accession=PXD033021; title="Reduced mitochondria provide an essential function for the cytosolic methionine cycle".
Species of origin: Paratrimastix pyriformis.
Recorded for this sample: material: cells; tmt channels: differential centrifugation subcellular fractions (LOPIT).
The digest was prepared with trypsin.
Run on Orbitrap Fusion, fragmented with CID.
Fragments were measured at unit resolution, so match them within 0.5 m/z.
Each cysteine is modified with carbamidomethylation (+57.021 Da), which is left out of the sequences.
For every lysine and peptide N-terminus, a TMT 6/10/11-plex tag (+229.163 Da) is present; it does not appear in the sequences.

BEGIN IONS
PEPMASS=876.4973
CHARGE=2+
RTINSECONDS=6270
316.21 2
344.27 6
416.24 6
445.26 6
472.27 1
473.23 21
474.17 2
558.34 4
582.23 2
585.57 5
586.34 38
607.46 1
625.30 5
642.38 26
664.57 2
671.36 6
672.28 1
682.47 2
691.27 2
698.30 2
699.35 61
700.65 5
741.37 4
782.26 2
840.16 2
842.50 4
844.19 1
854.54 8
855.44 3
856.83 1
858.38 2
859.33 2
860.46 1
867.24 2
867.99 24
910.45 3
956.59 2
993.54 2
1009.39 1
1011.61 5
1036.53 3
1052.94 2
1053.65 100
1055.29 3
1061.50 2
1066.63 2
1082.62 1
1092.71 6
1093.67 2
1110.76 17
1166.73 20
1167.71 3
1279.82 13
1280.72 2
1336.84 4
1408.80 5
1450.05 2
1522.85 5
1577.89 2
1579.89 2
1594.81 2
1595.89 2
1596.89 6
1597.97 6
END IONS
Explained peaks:
416.24	y3 +IQR
642.38	y5 +PE
741.37	y6 +V
842.50	y7 +T
1053.65	y9 +PN
1166.73	y10 +L
1279.82	y11 +L
1408.80	y12 +E
344.27	b1 +N
473.23	b2 +E
586.34	b3 +L
699.35	b4 +L
910.45	b6 +PN
1011.61	b7 +T
1110.76	b8 +V
1336.84	b10 +PE
1577.89	b12 +IQ
625.30	y5-NH3
1036.53	y9-NH3
682.47	b4-NH3
1092.71	b8-H2O
316.21	a1
445.26	a2
558.34	a3
671.36	a4
474.17	b2 13C
1167.71	y10 13C
1280.72	y11 13C
Putative peptide: NELLPNTVPEIQR
Confidence: 99%
Modified residues: only the fixed ones; Calculated monoisotopic mass: 1750.9780 Da; Precursor error: +1.1 ppm; Matched intensity: 77%; Bond coverage: 9 of 12; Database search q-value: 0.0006; Precursor neutral mass: 1750.980 Da